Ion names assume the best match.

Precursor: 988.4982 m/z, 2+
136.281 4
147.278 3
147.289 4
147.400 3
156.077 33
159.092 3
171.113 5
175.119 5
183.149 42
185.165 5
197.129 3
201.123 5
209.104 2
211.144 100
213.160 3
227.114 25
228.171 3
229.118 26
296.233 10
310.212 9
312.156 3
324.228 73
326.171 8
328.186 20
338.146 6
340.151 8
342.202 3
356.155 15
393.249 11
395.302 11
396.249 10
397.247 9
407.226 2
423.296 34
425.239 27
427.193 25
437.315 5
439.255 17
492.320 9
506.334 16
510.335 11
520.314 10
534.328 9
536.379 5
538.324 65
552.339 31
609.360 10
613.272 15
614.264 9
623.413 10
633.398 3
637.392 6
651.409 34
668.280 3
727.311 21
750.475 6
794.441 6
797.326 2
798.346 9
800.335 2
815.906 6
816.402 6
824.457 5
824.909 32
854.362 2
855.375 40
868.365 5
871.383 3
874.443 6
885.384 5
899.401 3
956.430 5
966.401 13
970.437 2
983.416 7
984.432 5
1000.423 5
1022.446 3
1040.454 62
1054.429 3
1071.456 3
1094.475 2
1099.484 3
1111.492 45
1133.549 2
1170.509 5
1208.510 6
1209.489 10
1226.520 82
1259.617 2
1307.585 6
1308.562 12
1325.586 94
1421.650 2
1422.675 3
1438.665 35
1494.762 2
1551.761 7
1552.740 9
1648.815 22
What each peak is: 156.077 y1 +H, 227.114 y2 +A, 356.155 y3 +E, 427.193 y4 +A, 613.272 y5 +W, 727.311 y6 +N, 798.346 y7 +A, 855.375 y8 +G, 1040.454 y10 +GQ, 1111.492 y11 +A, 1226.520 y12 +D, 1325.586 y13 +V, 1438.665 y14 +I, 1551.761 y15 +L, 1648.815 y16 +P, 824.909 y16 2+, 874.443 y17 2+ +V, 229.118 b2 +LD, 328.186 b3 +V, 425.239 b4 +P, 538.324 b5 +L, 651.409 b6 +I, 750.475 b7 +V, 209.104 y2-H2O, 338.146 y3-H2O, 966.401 y9-NH3, 1022.446 y10-H2O, 1094.475 y11-NH3, 1208.510 y12-H2O, 1209.489 y12-NH3, 1307.585 y13-H2O, 1308.562 y13-NH3, 1421.650 y14-NH3, 815.906 y16-H2O 2+, 816.402 y16-NH3 2+, 407.226 b4-H2O, 520.314 b5-H2O, 633.398 b6-H2O, 201.123 a2, 397.247 a4, 623.413 a6, 183.149 int. PL-CO, 185.165 int. IV-CO, 197.129 int. VP, 211.144 int. PL, 213.160 int. IV, 310.212 int. VPL, 312.156 int. DVP, 324.228 int. PLI, 423.296 int. VPLI, 609.360 int. PLIVDA, 159.092 W immonium
Top hit: LDVPLIVDAGQGANWAEAH [99%]
Modified residues: none
Molecular formula: C88H134N24O28
Backbone bonds with an ion: 16 of 18
Taxon: Paracoccus denitrificans
Observed mass: 1974.982 Da
Order not fixed by the main ion series: L1-D2, G10-Q11

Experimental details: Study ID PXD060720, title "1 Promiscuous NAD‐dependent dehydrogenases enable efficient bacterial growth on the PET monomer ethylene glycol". The sample was prepared from Paracoccus denitrificans SD1. The digesting enzyme was trypsin. Fragmentation: HCD; instrument: Orbitrap Exploris 480.